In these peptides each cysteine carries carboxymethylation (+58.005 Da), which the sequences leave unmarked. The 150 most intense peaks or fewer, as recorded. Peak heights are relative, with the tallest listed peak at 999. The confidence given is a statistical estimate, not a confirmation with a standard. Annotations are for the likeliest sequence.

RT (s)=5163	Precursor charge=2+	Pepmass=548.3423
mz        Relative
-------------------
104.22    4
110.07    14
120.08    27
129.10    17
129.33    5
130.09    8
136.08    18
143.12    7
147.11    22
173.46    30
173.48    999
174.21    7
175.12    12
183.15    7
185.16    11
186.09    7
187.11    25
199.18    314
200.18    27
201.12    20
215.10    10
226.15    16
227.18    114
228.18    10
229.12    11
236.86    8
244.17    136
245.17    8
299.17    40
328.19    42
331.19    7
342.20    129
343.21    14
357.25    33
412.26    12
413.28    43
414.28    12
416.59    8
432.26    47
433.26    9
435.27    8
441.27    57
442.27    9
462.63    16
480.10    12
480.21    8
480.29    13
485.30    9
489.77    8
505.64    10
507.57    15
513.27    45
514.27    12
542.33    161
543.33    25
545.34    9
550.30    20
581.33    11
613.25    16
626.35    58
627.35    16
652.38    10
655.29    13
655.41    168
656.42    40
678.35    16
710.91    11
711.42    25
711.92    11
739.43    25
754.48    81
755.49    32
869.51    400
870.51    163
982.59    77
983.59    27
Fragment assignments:
147.11 y1 +K
244.17 y2 +P
357.25 y3 +I
485.30 y4 +Q
542.33 y5 +G
655.41 y6 +L
754.48 y7 +V
869.51 y8 +D
982.59 y9 +L
227.18 b2 +IL
342.20 b3 +D
441.27 b4 +V
739.43 b7 +LGQ
129.10 y1-18
130.09 y1-17
226.15 y2-18
199.18 a2
413.28 a4
186.09 internal GQ
187.11 internal DV-28
201.12 internal LD-28
215.10 internal DV
229.12 internal LD
299.17 internal LGQ
328.19 internal LDV
412.26 internal LGQI
200.18 a2 isotope
228.18 b2 isotope
245.17 y2 isotope
343.21 b3 isotope
414.28 a4 isotope
442.27 b4 isotope
543.33 y5 isotope
656.42 y6 isotope
755.49 y7 isotope
870.51 y8 isotope
983.59 y9 isotope
Interpretation: ILDVLGQIPK
ID confidence: 99%
Modified residues: none | Chemical formula: C51H90N12O14 | Bonds covered: 9 of 9 | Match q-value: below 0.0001 | Measured neutral mass: 1094.670 Da | Residues the ladder does not order: none

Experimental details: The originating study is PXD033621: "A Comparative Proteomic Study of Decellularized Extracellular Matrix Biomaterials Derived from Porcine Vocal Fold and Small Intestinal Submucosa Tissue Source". organism=Sus scrofa. Sample conditions: material: vocal fold; treatment: native (not decellularized). Cleavage enzyme: trypsin. Instrument for these spectra: Orbitrap Fusion.